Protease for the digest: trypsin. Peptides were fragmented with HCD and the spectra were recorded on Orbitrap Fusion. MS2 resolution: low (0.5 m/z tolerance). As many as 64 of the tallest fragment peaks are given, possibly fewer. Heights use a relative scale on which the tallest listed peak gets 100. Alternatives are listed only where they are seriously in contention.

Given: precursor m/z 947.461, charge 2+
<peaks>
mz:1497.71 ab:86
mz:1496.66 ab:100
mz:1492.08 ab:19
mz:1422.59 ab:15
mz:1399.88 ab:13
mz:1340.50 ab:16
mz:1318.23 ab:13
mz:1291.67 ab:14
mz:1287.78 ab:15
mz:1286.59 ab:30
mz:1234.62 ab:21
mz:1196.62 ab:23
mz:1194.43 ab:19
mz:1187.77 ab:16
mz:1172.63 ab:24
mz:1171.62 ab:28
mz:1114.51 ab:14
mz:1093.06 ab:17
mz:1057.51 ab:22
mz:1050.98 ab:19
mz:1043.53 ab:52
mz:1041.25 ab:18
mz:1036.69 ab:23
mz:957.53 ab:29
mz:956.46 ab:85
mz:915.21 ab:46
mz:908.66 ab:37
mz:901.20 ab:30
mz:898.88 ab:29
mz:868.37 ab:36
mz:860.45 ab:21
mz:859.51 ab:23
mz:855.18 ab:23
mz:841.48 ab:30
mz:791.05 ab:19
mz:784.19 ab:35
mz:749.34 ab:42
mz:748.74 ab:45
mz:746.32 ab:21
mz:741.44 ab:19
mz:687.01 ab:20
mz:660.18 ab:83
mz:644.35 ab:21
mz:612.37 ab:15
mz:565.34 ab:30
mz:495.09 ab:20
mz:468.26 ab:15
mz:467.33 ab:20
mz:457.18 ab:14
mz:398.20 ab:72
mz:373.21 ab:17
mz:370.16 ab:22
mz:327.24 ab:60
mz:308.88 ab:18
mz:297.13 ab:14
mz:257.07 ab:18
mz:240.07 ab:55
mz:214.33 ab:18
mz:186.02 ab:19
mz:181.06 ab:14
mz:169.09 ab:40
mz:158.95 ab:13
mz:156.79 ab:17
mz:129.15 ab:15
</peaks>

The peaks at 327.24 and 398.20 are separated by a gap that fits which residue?
A gap of 70.96 fits alanine (A), residue mass 71.04.

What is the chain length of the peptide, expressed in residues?
Residues: 20.

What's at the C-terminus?
R, that is, arginine.

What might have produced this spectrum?
1. ASPAAPLDGASPAQPSCPTR | near certain

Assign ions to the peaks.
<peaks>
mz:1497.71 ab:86 y15 isotope
mz:1496.66 ab:100 y15
mz:1492.08 ab:19 none
mz:1422.59 ab:15 none
mz:1399.88 ab:13 none
mz:1340.50 ab:16 none
mz:1318.23 ab:13 none
mz:1291.67 ab:14 none
mz:1287.78 ab:15 y13 isotope
mz:1286.59 ab:30 y13
mz:1234.62 ab:21 b14
mz:1196.62 ab:23 none
mz:1194.43 ab:19 none
mz:1187.77 ab:16 none
mz:1172.63 ab:24 y12 isotope
mz:1171.62 ab:28 y12
mz:1114.51 ab:14 y11
mz:1093.06 ab:17 none
mz:1057.51 ab:22 none
mz:1050.98 ab:19 none
mz:1043.53 ab:52 y10
mz:1041.25 ab:18 none
mz:1036.69 ab:23 none
mz:957.53 ab:29 y9 isotope
mz:956.46 ab:85 y9
mz:915.21 ab:46 none
mz:908.66 ab:37 none
mz:901.20 ab:30 none
mz:898.88 ab:29 none
mz:868.37 ab:36 y18++
mz:860.45 ab:21 none
mz:859.51 ab:23 y8 or y18-H2O++
mz:855.18 ab:23 none
mz:841.48 ab:30 y8-H2O
mz:791.05 ab:19 none
mz:784.19 ab:35 y16++
mz:749.34 ab:42 none
mz:748.74 ab:45 y15++
mz:746.32 ab:21 none
mz:741.44 ab:19 none
mz:687.01 ab:20 none
mz:660.18 ab:83 y6
mz:644.35 ab:21 none
mz:612.37 ab:15 none
mz:565.34 ab:30 none
mz:495.09 ab:20 none
mz:468.26 ab:15 none
mz:467.33 ab:20 a6
mz:457.18 ab:14 none
mz:398.20 ab:72 b5
mz:373.21 ab:17 y3
mz:370.16 ab:22 a5
mz:327.24 ab:60 b4
mz:308.88 ab:18 none
mz:297.13 ab:14 none
mz:257.07 ab:18 none
mz:240.07 ab:55 none
mz:214.33 ab:18 none
mz:186.02 ab:19 none
mz:181.06 ab:14 none
mz:169.09 ab:40 none
mz:158.95 ab:13 b2
mz:156.79 ab:17 none
mz:129.15 ab:15 none
</peaks>

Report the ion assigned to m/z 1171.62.
m/z 1171.62 represents y12, namely the last 12 residues (GASPAQPSCPTR), charge 1+.